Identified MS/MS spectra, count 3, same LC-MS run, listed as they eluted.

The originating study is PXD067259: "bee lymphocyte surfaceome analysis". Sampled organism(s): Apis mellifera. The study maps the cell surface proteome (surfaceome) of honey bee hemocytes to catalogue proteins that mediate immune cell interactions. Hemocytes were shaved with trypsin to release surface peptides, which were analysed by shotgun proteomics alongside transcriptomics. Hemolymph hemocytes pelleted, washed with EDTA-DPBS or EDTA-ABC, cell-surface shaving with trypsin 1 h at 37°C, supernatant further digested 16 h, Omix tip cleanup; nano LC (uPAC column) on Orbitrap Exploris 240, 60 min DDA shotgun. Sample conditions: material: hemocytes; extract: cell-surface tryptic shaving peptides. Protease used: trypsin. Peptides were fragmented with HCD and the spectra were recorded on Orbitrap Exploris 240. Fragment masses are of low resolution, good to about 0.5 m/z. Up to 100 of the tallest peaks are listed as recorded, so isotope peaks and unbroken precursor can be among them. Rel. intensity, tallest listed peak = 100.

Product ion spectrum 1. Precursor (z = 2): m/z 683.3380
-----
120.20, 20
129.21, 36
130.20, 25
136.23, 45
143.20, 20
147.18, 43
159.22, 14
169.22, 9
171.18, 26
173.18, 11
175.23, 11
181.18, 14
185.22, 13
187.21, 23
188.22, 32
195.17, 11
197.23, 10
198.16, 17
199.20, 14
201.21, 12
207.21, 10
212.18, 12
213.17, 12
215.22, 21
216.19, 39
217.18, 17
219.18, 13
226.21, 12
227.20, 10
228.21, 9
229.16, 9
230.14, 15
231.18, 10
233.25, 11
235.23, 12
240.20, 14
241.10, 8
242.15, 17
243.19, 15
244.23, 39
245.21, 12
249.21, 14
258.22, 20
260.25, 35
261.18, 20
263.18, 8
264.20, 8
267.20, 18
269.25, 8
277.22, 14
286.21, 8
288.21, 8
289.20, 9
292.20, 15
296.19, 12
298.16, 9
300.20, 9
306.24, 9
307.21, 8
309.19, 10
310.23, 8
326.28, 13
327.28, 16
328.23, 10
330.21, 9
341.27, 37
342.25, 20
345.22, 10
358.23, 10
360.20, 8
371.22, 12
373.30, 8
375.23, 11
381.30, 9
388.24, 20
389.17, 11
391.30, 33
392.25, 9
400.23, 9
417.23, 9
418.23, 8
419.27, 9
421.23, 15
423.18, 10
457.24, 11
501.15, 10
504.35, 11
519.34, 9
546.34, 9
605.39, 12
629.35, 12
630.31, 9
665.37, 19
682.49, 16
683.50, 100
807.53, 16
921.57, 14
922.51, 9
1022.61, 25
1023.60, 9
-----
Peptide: NTQTNSDTIMLK
Confidence in the match: almost certain
Modifications: none; Theoretical neutral mass: 1364.6606 Da; Residues the ladder does not order: N1-T2, S6-D7
Assignments:
y1: 147.18
a2: 188.22
b2-18: 198.16
b2: 216.19
y2: 260.25
b3-18: 326.28
y3-18: 373.30
y3: 391.30
y3 M+1: 392.25
a4: 417.23
y4: 504.35
y5: 605.39
b6-17: 629.35
y7: 807.53
y8: 921.57
y8 M+1: 922.51
y9: 1022.61
y9 M+1: 1023.60

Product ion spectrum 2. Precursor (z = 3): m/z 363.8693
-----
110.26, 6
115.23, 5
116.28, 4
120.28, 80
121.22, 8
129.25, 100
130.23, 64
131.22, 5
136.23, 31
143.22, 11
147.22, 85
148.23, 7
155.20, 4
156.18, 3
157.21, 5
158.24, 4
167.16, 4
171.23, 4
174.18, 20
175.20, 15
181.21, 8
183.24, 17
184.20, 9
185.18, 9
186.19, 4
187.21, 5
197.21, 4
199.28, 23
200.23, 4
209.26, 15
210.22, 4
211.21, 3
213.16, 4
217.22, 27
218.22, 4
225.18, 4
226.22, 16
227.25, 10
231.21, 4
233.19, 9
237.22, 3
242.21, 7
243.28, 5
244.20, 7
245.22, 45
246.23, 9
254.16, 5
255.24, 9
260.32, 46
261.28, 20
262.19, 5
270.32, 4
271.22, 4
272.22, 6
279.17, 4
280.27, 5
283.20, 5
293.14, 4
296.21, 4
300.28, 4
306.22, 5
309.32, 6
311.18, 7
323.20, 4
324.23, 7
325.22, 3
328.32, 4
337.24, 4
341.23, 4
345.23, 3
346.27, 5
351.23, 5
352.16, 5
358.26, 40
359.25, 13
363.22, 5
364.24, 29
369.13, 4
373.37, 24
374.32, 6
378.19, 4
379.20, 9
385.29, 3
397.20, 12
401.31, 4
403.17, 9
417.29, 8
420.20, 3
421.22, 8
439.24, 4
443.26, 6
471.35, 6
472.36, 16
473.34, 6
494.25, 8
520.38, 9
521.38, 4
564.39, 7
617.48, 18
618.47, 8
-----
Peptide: NDDKPFLIK
Confidence in the match: highly likely
Modifications: none; Theoretical neutral mass: 1088.5866 Da; Residues the ladder does not order: N1-D3, F6-L7
Assignments:
imm F: 120.28
y1-18: 129.25
y1: 147.22
y2: 260.32
b3: 345.23
p-18^3: 358.26
y3 or y6^2: 373.37
b8^2: 472.36
y4: 520.38
y5: 617.48
y5 M+1: 618.47

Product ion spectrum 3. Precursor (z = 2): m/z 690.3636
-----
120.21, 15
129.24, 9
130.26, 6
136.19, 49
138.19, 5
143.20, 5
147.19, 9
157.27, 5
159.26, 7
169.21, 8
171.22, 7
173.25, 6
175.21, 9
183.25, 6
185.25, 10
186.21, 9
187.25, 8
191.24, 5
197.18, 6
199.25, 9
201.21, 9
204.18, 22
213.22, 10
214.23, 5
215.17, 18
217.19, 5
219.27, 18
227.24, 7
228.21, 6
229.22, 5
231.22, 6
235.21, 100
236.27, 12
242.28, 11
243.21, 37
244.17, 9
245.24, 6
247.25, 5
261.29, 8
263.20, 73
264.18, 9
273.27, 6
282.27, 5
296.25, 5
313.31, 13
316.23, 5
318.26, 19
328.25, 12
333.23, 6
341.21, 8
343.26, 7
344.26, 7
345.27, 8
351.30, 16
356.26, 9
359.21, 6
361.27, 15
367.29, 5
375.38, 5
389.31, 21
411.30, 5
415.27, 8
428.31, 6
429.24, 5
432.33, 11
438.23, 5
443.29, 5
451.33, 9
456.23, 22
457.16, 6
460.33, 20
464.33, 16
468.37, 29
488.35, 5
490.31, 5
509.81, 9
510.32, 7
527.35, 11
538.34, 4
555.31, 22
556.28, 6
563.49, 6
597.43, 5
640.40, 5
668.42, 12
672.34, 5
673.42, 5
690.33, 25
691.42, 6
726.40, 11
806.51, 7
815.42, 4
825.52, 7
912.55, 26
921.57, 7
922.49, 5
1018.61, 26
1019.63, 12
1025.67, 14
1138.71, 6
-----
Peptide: YVVPDDQVLFGK
Confidence in the match: almost certain
Modifications: none; Theoretical neutral mass: 1378.7133 Da; Residues the ladder does not order: Y1-V2, D6-Q7
Assignments:
imm F: 120.21
y1-18: 129.24
y1: 147.19
y2: 204.18
a2: 235.21
b2: 263.20
y3-18: 333.23
b3-18: 344.26
y3: 351.30
y4: 464.33
y9^2: 509.81
y5: 563.49
y7: 806.51
y8: 921.57
y8 M+1: 922.49
y9: 1018.61
y9 M+1: 1019.63